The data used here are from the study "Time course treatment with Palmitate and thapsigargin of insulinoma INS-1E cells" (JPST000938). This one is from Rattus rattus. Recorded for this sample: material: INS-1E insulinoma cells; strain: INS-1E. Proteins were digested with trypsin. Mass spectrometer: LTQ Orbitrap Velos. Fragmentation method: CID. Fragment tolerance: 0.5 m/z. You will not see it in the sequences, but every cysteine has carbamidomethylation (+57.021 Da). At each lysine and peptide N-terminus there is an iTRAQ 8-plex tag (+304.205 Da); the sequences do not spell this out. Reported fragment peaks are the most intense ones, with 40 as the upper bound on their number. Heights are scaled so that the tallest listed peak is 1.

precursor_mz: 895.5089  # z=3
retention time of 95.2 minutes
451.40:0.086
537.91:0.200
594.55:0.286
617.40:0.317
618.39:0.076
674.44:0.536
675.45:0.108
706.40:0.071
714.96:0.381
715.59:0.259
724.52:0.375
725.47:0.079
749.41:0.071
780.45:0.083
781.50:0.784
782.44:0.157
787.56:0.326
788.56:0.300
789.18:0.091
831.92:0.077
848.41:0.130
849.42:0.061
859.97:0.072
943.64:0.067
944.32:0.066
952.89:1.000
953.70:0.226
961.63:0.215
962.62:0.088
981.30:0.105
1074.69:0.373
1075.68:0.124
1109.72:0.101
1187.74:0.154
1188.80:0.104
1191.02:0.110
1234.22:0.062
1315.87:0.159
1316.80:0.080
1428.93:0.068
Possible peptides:
1. DVTEVLILQLFSQIGP(ox)CK 90%
Mass error: -1.2 ppm
Backbone bonds with an ion: 11 of 17
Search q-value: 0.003
From protein: Nucleolysin TIAR (Tial1, A0A9K3Y710)
Location: 19-36
Measured neutral mass: 2683.505 Da
Order not shown by the fragments: D1-V5, Q13-I14, P16-C17
Peak labels: y1 451.40 | b7^2 537.91 | b8^2 594.55 | b10^2 714.96 | y3 724.52 | y3 13C 725.47 | y4 781.50 | y4 13C 782.44 | b12^2 831.92 | b5 848.41 | b5 13C 849.42 | b14^2 952.89 | b6 961.63 | b6 13C 962.62 | b15^2 981.30 | b7 1074.69 | b7 13C 1075.68 | y7 1109.72 | b8 1187.74 | b8 13C 1188.80 | b9 1315.87 | b9 13C 1316.80 | b10 1428.93